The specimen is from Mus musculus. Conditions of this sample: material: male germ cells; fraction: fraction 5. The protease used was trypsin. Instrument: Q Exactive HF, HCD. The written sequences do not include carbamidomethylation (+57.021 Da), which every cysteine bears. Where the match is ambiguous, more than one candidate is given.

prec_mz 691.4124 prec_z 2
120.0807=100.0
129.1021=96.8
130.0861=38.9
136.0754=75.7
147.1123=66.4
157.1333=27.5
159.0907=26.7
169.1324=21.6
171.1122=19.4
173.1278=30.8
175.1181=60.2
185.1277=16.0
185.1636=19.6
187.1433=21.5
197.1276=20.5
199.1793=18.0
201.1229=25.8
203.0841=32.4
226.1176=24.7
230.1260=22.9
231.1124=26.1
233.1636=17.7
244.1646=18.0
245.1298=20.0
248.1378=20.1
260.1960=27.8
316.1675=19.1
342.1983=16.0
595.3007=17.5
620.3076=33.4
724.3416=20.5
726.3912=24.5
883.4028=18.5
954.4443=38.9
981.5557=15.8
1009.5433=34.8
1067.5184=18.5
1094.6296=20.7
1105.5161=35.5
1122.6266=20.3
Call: RLPMEVPSVILK
Reliability: high, 90%
Theoretical neutral mass: 1380.8163 Da
Share of listed intensity explained: 27%
Protein match: Constitutive coactivator of PPAR-gamma-like protein 2 (Fam120c, Q8C3F2)
Neutral mass: 1380.810 Da
Order taken from the database: R1-V6, P7-V9
Annotation:
- y1-H2O, 129.1021
- y1-NH3, 130.0861
- y1, 147.1123
- y2, 260.1960
- b6, 726.3912
- b9, 1009.5433
- y10-H2O, 1094.6296
- b10, 1122.6266
Likely interfering peptide: MALLASNSCFIR/2 at m/z 691.85, with y1 175.1181, b2 203.0841, b3 316.1675, y4 595.3007, y7 883.4028, y8 954.4443, y9 1067.5184